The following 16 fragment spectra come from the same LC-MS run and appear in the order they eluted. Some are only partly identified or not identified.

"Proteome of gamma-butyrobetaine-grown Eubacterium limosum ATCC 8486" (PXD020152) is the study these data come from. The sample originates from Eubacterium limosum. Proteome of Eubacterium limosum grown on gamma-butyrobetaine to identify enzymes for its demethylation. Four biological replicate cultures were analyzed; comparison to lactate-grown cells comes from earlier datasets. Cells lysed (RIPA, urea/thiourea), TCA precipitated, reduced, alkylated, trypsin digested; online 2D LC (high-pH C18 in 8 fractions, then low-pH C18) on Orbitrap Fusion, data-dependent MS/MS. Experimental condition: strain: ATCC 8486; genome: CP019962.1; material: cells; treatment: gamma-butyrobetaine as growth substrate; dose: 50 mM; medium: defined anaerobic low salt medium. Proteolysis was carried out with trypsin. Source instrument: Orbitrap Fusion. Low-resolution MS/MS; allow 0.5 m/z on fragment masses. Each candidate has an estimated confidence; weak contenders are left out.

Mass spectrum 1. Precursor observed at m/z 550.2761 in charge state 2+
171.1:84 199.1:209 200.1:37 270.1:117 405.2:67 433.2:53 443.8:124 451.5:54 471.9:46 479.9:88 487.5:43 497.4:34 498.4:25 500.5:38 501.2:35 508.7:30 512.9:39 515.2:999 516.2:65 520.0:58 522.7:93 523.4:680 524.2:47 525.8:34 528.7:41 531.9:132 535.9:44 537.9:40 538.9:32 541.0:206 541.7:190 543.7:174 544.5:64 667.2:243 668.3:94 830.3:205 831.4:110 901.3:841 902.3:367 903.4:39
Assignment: VVAYN[Deamidated]GFGSGK
How sure: 0.55
Lower-ranked matches: another sequence or form (0.45)
Measured neutral mass: 1098.538 Da
Fragment matches: 667.2 [y7], 830.3 [y8 +Y], 901.3 [y9 +A], 199.1 [b2 +VV], 270.1 [b3 +A], 433.2 [b4 +Y], 171.1 [a2], 405.2 [a4], 541.0 [precursor-H2O++], 668.3 [y7 13C], 831.4 [y8 13C], 902.3 [y9 13C]

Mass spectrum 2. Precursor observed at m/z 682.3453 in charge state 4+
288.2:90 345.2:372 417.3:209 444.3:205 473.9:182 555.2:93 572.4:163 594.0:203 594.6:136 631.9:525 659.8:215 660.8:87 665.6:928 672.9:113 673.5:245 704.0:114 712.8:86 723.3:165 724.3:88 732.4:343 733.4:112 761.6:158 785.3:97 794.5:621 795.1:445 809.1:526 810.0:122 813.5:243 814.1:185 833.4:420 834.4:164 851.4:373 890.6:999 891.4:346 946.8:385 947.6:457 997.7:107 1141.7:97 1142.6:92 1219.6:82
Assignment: DHIDEIPVDKDEPLYITC[Carbamidomethyl]QVGLR with an M+1 precursor
How sure: 0.99
Lower-ranked matches: none
Molecular formula: C119H189N31O40S
From protein: Pyridine nucleotide-disulfide oxidoreductase (B2M23_01280, A0AAC9QRD9)
Location: 504-526
Measured neutral mass: 2725.352 Da (M+1 peak)
Fragment matches: 288.2 [y2 +LR], 345.2 [y3 +G], 444.3 [y4 +V], 572.4 [y5 +Q], 732.4 [y6 +C[Carbamidomethyl]], 833.4 [y7 +T], 417.3 [y7++], 473.9 [y8++ +I], 723.3 [b6], 704.0 [b12++], 809.1 [b14++ +PL], 890.6 [b15++ +Y], 594.0 [b15+++], 946.8 [b16++ +I], 631.9 [b16+++], 997.7 [b17++ +T], 665.6 [b17+++], 1141.7 [b19++ +C[Carbamidomethyl]Q], 761.6 [b19+++], 794.5 [b20+++ +V], 1219.6 [b21++ +G], 813.5 [b21+++], 851.4 [b22+++ +L], 555.2 [y5-NH3 or y9++], 724.3 [b6 13C], 733.4 [y6 13C], 834.4 [y7 13C]

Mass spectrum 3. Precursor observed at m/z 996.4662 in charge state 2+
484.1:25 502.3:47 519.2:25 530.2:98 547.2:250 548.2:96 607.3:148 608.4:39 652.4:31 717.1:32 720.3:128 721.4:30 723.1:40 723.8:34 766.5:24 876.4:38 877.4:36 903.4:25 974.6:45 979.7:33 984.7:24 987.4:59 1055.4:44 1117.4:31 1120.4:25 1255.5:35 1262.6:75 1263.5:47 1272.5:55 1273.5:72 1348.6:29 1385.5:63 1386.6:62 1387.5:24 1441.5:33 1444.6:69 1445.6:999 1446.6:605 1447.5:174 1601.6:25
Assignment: ADFNVPLN[Deamidated]EDGVITDDTR
How sure: 0.80
Lower-ranked matches: another sequence or form (0.20)
Measured neutral mass: 1990.918 Da
Fragment matches: 607.3 [y5], 720.3 [y6 +I], 876.4 [y8 +GV], 1120.4 [y10 +ED], 1348.6 [y12 +LN[Deamidated]], 1445.6 [y13 +P], 903.4 [y16++ +FNV], 547.2 [b5], 1272.5 [b12], 1385.5 [b13 +I], 1601.6 [b15 +TD], 530.2 [b5-NH3], 1255.5 [b12-NH3], 519.2 [a5], 987.4 [precursor-H2O++], 548.2 [b5 13C], 608.4 [y5 13C], 721.4 [y6 13C], 1386.6 [b13 13C], 1446.6 [y13 13C]

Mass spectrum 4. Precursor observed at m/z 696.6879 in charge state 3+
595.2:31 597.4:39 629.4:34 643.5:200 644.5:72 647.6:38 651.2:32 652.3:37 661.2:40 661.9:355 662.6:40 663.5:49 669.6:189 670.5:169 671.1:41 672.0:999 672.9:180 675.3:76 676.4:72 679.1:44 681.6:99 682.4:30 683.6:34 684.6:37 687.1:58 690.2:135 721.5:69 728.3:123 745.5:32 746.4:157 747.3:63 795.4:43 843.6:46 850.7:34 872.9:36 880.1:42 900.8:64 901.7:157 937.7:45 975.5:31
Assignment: no reliable match
Measured neutral mass: 2087.042 Da

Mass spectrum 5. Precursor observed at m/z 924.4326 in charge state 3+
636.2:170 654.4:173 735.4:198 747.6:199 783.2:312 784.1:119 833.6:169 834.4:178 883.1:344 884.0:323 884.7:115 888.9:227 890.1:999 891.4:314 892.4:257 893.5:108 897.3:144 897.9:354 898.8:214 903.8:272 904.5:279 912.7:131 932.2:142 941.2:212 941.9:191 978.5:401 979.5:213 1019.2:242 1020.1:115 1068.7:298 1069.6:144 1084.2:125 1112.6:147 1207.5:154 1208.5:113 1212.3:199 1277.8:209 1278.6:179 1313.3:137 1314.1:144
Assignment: PGWVEHDPM[Oxidation]EIWATQSGVVSEAMAK
How sure: 0.95
Lower-ranked matches: none
Molecular formula: C122H183N31O39S2
Mass error: +1.0 ppm
From protein: Glycerol kinase (glpK, A0AAC9W3D5)
Location: 42-66
Measured neutral mass: 2770.276 Da
Fragment matches: 636.2 [y6], 735.4 [y7 +V], 834.4 [y8 +V], 891.4 [y9 +G], 978.5 [y10 +S], 1207.5 [y12 +TQ], 654.4 [b11++], 747.6 [b12++ +W], 783.2 [b13++ +A], 833.6 [b14++ +T], 897.3 [b15++ +Q], 941.2 [b16++ +S], 1019.2 [b18++ +GV], 1068.7 [b19++ +V], 1212.3 [b22++ +SEA], 1277.8 [b23++ +M], 1313.3 [b24++ +A], 979.5 [y10 13C], 1208.5 [y12 13C]

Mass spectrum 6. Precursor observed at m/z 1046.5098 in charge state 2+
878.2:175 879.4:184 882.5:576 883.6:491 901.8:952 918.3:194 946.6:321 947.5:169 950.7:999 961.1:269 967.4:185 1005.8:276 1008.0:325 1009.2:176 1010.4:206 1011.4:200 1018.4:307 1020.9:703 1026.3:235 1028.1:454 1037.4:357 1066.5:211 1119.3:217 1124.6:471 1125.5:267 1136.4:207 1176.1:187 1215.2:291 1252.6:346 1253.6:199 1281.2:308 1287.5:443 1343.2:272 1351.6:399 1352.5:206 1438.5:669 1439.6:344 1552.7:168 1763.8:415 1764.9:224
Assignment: AQGAPDISVQVFC[Carbamidomethyl]DDIVEK with an M+1 precursor
How sure: 0.99
Lower-ranked matches: none
Molecular formula: C90H143N23O32S
Measured neutral mass: 2091.005 Da (M+1 peak)
Fragment matches: 878.2 [y7], 1124.6 [y9 +VF], 1252.6 [y10 +Q], 1351.6 [y11 +V], 1438.5 [y12 +S], 1763.8 [y15 +PDI], 882.5 [y15++], 918.3 [y16++ +A], 946.6 [y17++ +G], 1010.4 [y18++ +Q], 967.4 [b10], 1066.5 [b11 +V], 1125.5 [y9 13C], 1253.6 [y10 13C], 1352.5 [y11 13C], 1439.6 [y12 13C], 1764.9 [y15 13C]

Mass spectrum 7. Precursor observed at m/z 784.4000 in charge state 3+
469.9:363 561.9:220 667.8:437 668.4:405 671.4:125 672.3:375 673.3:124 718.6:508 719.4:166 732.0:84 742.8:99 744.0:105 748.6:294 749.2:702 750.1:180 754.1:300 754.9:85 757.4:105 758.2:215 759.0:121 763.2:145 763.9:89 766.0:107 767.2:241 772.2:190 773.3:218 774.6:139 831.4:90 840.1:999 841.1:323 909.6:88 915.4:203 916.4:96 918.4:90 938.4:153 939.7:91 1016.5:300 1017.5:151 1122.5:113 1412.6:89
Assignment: ALEMAGVTAATPDPSPGISYFVR with an M+1 precursor
How sure: 0.90
Lower-ranked matches: none
Molecular formula: C105H164N26O33S
Measured neutral mass: 2350.178 Da (M+1 peak)
Fragment matches: 671.4 [y5], 938.4 [y8 +PGI], 469.9 [y8++], 1122.5 [y10 +PS], 561.9 [y10++], 667.8 [y12++ +PD], 718.6 [y13++ +T], 754.1 [y14++ +A], 840.1 [y16++ +TA], 918.4 [y18++ +GV], 672.3 [b7], 773.3 [b8 +T], 915.4 [b10 +AA], 1016.5 [b11 +T], 1412.6 [b15], 673.3 [b7 13C], 916.4 [b10 13C], 1017.5 [b11 13C]

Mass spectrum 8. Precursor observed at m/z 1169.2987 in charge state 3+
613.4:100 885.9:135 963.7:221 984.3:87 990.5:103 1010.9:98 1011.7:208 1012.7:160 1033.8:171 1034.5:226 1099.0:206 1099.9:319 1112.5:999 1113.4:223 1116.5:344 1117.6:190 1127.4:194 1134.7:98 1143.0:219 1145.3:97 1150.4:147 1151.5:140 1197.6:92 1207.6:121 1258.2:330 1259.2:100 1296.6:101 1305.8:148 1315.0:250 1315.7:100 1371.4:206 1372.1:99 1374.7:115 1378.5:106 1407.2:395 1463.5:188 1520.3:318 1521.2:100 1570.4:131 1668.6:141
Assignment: GIPVVNIALITDYDAGLEGRPDIKPVQAEDVAR with an M+1 precursor
How sure: 0.90
Lower-ranked matches: none
Molecular formula: C155H254N42O50
From protein: S-methyl-5'-thioadenosine phosphorylase (mtnP, A0ABT5UPR3)
Location: 198-230
Measured neutral mass: 3504.874 Da (M+1 peak)
Fragment matches: 984.3 [y9], 1112.5 [y10 +K], 613.4 [y11++ +I], 1010.9 [y19++], 1150.4 [y21++ +YD], 1258.2 [y23++ +TD], 1315.0 [y24++ +I], 1371.4 [y25++ +L], 1463.5 [y27++ +IA], 1520.3 [y28++ +N], 990.5 [b10], 1034.5 [b20++], 1197.6 [b23++ +PDI], 1305.8 [y24-H2O++], 1207.6 [y22++ or y11-H2O], 1113.4 [y10 13C]

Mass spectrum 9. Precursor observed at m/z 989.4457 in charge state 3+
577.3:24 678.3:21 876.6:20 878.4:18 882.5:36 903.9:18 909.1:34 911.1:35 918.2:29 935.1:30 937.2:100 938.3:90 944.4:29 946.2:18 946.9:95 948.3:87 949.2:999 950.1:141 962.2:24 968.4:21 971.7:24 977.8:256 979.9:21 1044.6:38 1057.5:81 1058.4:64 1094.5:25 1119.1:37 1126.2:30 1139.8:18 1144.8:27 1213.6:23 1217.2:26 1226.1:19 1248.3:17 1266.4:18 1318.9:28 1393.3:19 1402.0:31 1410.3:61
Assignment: GGDVSVEAYTDTASGEMVNSGFLN[Deamidated]GMEVK with an M+1 precursor
How sure: 0.40
Lower-ranked matches: another sequence or form (0.60)
Measured neutral mass: 2965.315 Da (M+1 peak)
Fragment matches: 678.3 [y6], 1044.6 [y20++], 1318.9 [y25++], 1266.4 [b13]

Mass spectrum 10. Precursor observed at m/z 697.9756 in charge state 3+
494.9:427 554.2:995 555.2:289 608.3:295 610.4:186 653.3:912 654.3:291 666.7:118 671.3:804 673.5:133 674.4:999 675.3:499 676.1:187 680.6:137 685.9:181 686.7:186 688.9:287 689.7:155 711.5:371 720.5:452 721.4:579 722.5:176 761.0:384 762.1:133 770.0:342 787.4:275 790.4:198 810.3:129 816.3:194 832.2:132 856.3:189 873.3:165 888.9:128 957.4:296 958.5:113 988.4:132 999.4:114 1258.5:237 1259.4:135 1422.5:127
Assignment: EWLDHFFEN[Deamidated]GYVDTYR
How sure: 0.90
Lower-ranked matches: none
Molecular formula: C98H126N22O30
Mass error: +1.9 ppm
Measured neutral mass: 2090.905 Da
Fragment matches: 554.2 [y4], 653.3 [y5 +V], 816.3 [y6 +Y], 873.3 [y7 +G], 988.4 [y8 +N[Deamidated]], 494.9 [y8++], 832.2 [y13++], 888.9 [y14++ +L], 610.4 [b9++], 720.5 [b11++ +GY], 770.0 [b12++ +V], 856.3 [y7-NH3], 810.3 [b6-H2O], 957.4 [b7-H2O], 1258.5 [b10-H2O], 711.5 [b11-H2O++], 761.0 [b12-H2O++], 555.2 [y4 13C], 654.3 [y5 13C], 958.5 [b7-H2O 13C], 1259.4 [b10-H2O 13C]

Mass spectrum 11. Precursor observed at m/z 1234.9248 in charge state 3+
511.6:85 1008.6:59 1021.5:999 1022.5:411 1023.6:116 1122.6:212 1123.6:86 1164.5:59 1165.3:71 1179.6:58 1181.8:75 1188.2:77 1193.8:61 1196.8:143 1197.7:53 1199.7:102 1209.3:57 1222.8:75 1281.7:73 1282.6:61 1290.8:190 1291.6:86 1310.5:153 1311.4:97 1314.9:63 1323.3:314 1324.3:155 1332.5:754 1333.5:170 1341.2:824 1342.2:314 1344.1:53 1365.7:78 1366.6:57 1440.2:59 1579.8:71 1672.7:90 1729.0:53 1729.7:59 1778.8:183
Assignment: NASANHEVSIVGWDDTYGVDNFSTTPPGPGAWIVK with an M+1 precursor
How sure: 0.85
Lower-ranked matches: another sequence or form (0.15)
Molecular formula: C166H241N43O54
From protein: Peptidase C1A papain C-terminal domain-containing protein (B2M23_13730, A0AAC9QVJ9)
Location: 299-333
Measured neutral mass: 3701.753 Da (M+1 peak)
Fragment matches: 1021.5 [y10], 511.6 [y10++], 1310.5 [y13 +STT], 1440.2 [y27++], 1179.6 [b12], 1365.7 [b13 +W], 1008.6 [b19++], 1341.2 [b25++], 1672.7 [b32++], 1729.0 [b33++ +I], 1778.8 [b34++ +V], 1122.6 [y11 or b11], 1196.8 [b22++ or y34+++], 1290.8 [y24++ or b24++], 1332.5 [b25-H2O++ or b25-NH3++], 1022.5 [y10 13C], 1311.4 [y13 13C], 1366.6 [b13 13C]

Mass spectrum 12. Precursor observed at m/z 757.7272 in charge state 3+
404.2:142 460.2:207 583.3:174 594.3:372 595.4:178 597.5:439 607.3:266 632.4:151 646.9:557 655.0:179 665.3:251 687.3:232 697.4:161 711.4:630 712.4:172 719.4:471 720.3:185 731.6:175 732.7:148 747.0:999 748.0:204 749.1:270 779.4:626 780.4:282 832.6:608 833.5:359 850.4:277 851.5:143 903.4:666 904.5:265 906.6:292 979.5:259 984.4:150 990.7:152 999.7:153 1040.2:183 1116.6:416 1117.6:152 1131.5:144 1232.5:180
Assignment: LSDISHAIQEVVEAN[Deamidated]GFSVVR
How sure: 0.70
Lower-ranked matches: another sequence or form (0.30)
Measured neutral mass: 2270.160 Da
Fragment matches: 460.2 [y4], 607.3 [y5 +F], 779.4 [y7 +N[Deamidated]G], 850.4 [y8 +A], 979.5 [y9 +E], 597.5 [b11++], 646.9 [b12++ +V], 711.4 [b13++ +E], 747.0 [b14++ +A], 832.6 [b16++ +N[Deamidated]G], 906.6 [b17++ +F], 999.7 [b19++ +SV], 990.7 [b19-H2O++], 1040.2 [b20-H2O++], 780.4 [y7 13C], 851.5 [y8 13C]

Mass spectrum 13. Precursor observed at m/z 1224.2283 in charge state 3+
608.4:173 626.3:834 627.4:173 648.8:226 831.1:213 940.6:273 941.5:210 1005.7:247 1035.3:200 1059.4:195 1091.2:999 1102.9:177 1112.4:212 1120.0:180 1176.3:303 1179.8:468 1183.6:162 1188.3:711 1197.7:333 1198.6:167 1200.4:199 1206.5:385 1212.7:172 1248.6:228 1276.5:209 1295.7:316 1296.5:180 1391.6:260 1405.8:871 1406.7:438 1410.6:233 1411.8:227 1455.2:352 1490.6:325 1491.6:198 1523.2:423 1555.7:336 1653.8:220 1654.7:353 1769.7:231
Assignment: MESVEN[Deamidated]AVSQVTDVYDLEYSDPEEGEQPPTALK
How sure: 0.65
Lower-ranked matches: MESVENAVSQ[Deamidated]VTDVYDLEYSDPEEGEQPPTALK (0.10); another sequence or form (0.25)
Measured neutral mass: 3669.663 Da
Fragment matches for the leading candidate: 626.3 [y6], 940.6 [y9 +GEQ], 1295.7 [y12 +PEE], 648.8 [y12++], 1410.6 [y13 +D], 831.1 [y15++ +YS], 1091.2 [y19++], 1197.7 [y21++ +DV], 1405.8 [y25++], 1455.2 [y26++ +V], 1276.5 [b12], 1391.6 [b13 +D], 1653.8 [b15 +VY], 1005.7 [b18++ +DLE], 1188.3 [b21++ +YSD], 1523.2 [b27++], 608.4 [y6-H2O], 1059.4 [b10-NH3], 1179.8 [b21-H2O++], 1248.6 [y22++ or a12], 1490.6 [b14 or y27++], 627.4 [y6 13C], 1296.5 [y12 13C], 1411.8 [y13 13C]

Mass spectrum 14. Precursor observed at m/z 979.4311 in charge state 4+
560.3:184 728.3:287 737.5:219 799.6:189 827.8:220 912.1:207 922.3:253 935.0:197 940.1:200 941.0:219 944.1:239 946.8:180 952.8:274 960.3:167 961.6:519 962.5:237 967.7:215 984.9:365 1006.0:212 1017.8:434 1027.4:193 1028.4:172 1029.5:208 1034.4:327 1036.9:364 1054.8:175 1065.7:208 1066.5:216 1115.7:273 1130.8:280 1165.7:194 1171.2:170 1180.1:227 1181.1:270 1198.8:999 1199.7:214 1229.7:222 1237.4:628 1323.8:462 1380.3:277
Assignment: DGAQDTFGDAYDQAVEYGENLKEQLQDM[Oxidation]TDSVTDK with an M+2 precursor
How sure: 0.90
Lower-ranked matches: none
Molecular formula: C163H246N42O68S
Measured neutral mass: 3913.695 Da (M+2 peak)
Fragment matches: 1027.4 [y9], 941.0 [y16++], 1034.4 [y18++ +GE], 1115.7 [y19++ +Y], 1180.1 [y20++ +E], 1229.7 [y21++ +V], 952.8 [b18++], 1130.8 [b21++ +ENL], 1171.2 [y20-H2O++], 960.3 [b10-H2O]

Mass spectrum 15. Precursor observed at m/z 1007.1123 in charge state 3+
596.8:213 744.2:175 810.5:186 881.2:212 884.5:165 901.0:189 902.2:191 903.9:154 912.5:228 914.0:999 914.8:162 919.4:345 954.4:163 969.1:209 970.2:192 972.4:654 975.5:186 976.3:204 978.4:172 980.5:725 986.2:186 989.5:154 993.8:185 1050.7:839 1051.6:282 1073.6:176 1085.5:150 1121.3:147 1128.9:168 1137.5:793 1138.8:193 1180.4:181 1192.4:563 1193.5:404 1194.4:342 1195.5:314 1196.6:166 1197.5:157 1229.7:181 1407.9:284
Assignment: TDDDNSN[Deamidated]GVYLGFIENAPTLC[Carbamidomethyl]IWDC[Carbamidomethyl]K with an M+1 precursor
How sure: 0.70
Lower-ranked matches: TDDDN[Deamidated]SNGVYLGFIENAPTLC[Carbamidomethyl]IWDC[Carbamidomethyl]K with an M+1 precursor (0.10); another sequence or form (0.20)
Measured neutral mass: 3018.315 Da (M+1 peak)
Fragment matches for the leading candidate: 881.2 [y6], 1192.4 [y9 +PTL], 596.8 [y9++], 810.5 [y13++], 912.5 [y15++ +GF], 969.1 [y16++ +L], 1050.7 [y17++ +Y], 1128.9 [y19++ +GV], 1229.7 [y21++ +SN[Deamidated]], 919.4 [b9], 914.0 [b17++], 976.3 [y7-H2O], 902.2 [b9-NH3], 1193.5 [y9 13C]

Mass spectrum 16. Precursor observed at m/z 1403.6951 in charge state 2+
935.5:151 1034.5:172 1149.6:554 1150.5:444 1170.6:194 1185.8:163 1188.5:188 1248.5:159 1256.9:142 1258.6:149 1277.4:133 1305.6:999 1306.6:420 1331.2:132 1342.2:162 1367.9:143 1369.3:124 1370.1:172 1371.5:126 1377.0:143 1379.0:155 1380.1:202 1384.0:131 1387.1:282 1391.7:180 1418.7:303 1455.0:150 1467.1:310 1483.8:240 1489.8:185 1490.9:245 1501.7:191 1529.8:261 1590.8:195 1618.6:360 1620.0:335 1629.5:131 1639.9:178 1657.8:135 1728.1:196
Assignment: ALTSVC[Carbamidomethyl]GTIDAVEALGVDVDC[Carbamidomethyl]SVEVVK
How sure: 0.85
Lower-ranked matches: another sequence or form (0.15)
Molecular formula: C118H200N30O44S2
Mass error: -0.7 ppm
Measured neutral mass: 2805.376 Da
Fragment matches: 935.5 [y8], 1034.5 [y9 +V], 1149.6 [y10 +D], 1248.5 [y11 +V], 1305.6 [y12 +G], 1418.7 [y13 +L], 1489.8 [y14 +A], 1618.6 [y15 +E], 1188.5 [b12], 1501.7 [b15 +EAL], 1657.8 [b17 +GV], 1170.6 [b12-H2O], 1483.8 [b15-H2O], 1639.9 [b17-H2O], 1150.5 [y10 13C], 1306.6 [y12 13C]